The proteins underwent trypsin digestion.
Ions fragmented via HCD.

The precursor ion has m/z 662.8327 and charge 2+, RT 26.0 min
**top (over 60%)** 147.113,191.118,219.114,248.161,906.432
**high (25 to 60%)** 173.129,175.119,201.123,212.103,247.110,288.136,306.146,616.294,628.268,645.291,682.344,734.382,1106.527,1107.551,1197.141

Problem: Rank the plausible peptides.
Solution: FASLGDWGKDTK
Conf.: 99%

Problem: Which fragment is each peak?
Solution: 147.113 y1, 173.129 internal-SL-CO, 191.118 a2, 201.123 internal-SL, 219.114 b2, 248.161 y2, 288.136 b3-H2O, 306.146 b3, 734.382 y6, 906.432 y8

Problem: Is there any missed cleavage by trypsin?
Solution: No cut occurred after K9, so the count is 1.

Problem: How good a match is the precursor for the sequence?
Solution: The calculated m/z is 662.8302, so the error is +3.7 ppm.

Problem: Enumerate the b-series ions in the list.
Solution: b2 and b3.